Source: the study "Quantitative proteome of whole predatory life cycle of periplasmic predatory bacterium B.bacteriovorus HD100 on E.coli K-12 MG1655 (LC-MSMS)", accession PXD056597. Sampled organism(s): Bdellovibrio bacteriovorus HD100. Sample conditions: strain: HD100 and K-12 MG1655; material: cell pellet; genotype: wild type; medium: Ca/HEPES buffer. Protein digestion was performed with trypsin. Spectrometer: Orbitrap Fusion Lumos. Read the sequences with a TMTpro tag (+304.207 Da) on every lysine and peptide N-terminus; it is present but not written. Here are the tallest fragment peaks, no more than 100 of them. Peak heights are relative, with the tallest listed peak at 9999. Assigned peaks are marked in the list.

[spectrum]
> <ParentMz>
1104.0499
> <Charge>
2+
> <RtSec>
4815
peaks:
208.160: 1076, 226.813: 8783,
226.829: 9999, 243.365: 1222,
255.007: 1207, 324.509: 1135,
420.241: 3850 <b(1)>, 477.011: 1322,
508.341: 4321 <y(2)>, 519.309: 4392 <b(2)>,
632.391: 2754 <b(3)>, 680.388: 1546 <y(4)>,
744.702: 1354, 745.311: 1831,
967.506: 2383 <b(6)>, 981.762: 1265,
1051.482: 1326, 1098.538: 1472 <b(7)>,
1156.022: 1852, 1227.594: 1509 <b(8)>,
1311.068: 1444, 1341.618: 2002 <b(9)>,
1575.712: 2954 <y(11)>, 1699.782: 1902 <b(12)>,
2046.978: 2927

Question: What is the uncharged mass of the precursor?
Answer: Mass (neutral) 2206.085 Da, computed as (m/z − 1.00728) × 2.

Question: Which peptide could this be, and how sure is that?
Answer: DVLGYDMENWGDGK [very high]

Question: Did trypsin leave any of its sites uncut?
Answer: None present.

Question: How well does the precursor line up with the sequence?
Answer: The mass error is -0.4 ppm, as the calculated m/z is 1104.0504.

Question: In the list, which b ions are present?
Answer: b1, b2, b3, b6, b7, b8, b9 and b12.

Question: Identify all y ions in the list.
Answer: y2, y4 and y11.